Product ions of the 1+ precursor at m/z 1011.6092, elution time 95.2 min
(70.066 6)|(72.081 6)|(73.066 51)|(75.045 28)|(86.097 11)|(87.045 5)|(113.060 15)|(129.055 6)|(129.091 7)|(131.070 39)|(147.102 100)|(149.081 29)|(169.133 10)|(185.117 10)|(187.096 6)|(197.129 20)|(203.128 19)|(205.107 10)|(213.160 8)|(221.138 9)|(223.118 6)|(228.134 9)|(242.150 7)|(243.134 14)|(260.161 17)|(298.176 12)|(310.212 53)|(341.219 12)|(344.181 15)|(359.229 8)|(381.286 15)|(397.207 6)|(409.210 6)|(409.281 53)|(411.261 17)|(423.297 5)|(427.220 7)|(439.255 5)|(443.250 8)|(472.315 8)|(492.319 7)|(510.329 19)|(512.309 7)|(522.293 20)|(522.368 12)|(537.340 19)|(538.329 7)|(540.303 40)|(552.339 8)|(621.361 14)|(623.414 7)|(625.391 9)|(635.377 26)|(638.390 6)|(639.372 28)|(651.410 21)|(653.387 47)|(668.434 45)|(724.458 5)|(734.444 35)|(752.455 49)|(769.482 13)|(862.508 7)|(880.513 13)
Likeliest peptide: IETPVLVQL
Certainty: high
PTMs: none | Theoretical neutral mass: 1010.6012 Da | Precursor mass error: +0.7 ppm | Matched intensity: 53% | Backbone bonds with an ion: 6 of 8 | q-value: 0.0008 | Organism: Homo sapiens
Peak annotations: immonium P 70.07; immonium V 72.08; immonium L/I 86.10; y2-H2O 242.15; b2 243.13; y2 260.16; int TPV 298.18; int PVL 310.21; y3-H2O 341.22; b3 344.18; y3 359.23; int PVLV 409.28; int TPVL 411.26; int ETPV 427.22; y4 472.32; a5 512.31; b5-H2O 522.29; int PVLVQ 537.34; b5 540.30; a6 625.39; b6-H2O 635.38; y6-NH3 651.41; b6 653.39; y6 668.43; a7 724.46; b7-H2O 734.44; b7 752.46; y7 769.48; b8-H2O 862.51; b8 880.51

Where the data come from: Origin (species): Homo sapiens. Recorded for this sample: strain: HMy2.C1R transfected with HLA-B*40:02; material: B lymphoblastoid cells; extract: HLA class I-bound peptides (W6/32 immunoaffinity, acid elution). No protease was added before measurement. The fragmentation method was HCD, and the measurements were made on Q Exactive.